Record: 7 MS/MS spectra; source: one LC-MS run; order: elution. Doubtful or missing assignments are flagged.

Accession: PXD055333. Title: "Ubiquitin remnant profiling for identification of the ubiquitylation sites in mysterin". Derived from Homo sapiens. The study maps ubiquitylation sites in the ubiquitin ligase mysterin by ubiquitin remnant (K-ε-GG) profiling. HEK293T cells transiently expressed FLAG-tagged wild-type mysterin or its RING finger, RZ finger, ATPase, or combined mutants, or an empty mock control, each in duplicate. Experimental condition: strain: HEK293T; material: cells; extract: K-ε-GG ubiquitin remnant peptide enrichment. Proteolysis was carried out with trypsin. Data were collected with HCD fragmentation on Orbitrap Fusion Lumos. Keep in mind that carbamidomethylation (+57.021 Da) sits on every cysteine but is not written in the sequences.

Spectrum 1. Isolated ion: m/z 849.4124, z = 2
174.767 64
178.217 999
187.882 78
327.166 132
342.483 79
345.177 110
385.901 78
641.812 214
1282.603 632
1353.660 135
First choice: SASVAPFTCK(gg)TSEAK
Estimated confidence: weak
Peak labels: 1282.603: y10 | 641.812: y10(2+) | 1353.660: y11 | 345.177: b4 | 327.166: b4-H2O

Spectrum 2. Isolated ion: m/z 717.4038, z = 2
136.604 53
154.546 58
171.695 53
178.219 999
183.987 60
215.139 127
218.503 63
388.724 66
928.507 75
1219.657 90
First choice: K(gg)LESKLDYKPV
Estimated confidence: weak
Next best: KLESK(gg)LDYKPV - very weak
Peak labels (best match): 215.139: y2 | 928.507: b7 | 1219.657: b9

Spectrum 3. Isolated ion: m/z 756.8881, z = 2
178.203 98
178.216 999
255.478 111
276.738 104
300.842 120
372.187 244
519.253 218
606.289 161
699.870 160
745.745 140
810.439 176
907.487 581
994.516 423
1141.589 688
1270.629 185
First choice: K(gg)EFSPFGSITSAK
Estimated confidence: strong
Peak labels: 810.439: y8 | 907.487: y9 | 994.516: y10 | 1141.589: y11 | 1270.629: y12 | 372.187: b2 | 519.253: b3 | 606.289: b4

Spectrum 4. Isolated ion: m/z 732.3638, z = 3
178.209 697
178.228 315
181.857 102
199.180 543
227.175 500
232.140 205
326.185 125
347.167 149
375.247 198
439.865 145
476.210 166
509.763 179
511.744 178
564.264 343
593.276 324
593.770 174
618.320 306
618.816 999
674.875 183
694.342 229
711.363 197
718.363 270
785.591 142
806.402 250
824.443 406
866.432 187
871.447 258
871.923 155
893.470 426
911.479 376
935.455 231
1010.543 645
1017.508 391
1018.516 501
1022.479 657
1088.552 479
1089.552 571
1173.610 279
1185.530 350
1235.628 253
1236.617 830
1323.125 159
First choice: (ac)-ACARPLISVYSEK(gg)GESSGK
Estimated confidence: moderate
Next best: (ac)-ACARPLISVYSEKGESSGK(gg) - very weak
Peak labels (best match): 564.264: y6 | 806.402: y7 | 935.455: y8 | 1022.479: y9 | 511.744: y9(2+) | 1185.530: y10 | 593.276: y10(2+) | 711.363: b6 | 824.443: b7 | 911.479: b8 | 1010.543: b9 | 1173.610: b10 | 694.342: b6-NH3 | 893.470: b8-H2O

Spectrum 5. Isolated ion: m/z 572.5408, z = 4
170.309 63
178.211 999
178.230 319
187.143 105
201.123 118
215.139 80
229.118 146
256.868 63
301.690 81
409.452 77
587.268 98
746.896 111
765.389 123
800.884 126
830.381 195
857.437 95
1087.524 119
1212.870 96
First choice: VEMTIIAAK(gg)EGTVGSVDGHMK
Estimated confidence: strong
Peak labels: 587.268: y5 | 830.381: y8 | 1087.524: y11 | 800.884: y15(2+) | 857.437: y16(2+) | 229.118: b2 | 201.123: a2

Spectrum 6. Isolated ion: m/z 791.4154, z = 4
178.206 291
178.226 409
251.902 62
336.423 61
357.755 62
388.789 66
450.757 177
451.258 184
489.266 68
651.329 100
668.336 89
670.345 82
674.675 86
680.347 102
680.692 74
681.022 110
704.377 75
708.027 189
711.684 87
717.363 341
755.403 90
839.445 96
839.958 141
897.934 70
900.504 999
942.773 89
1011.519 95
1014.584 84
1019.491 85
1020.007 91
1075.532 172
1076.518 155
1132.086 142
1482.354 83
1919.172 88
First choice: LNNK(gg)SVILEGDREHSSGAQIPVDLSELK
Estimated confidence: weak
Peak labels: 704.377: y6 | 900.504: y8 | 450.757: y8(2+) | 1011.519: b18(2+) | 674.675: b18(3+) | 1075.532: b19(2+) | 717.363: b19(3+) | 1132.086: b20(2+) | 451.258: y8(2+)+i

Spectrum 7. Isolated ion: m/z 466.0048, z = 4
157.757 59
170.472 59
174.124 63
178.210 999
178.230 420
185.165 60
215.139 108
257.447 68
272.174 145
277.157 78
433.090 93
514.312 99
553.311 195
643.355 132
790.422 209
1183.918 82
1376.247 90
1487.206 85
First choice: LRAPDLEYLFEK(gg)PR
Estimated confidence: strong
Peak labels: 272.174: y2 | 514.312: y3 | 643.355: y4 | 790.422: y5 | 553.311: b5 | 277.157: b5(2+)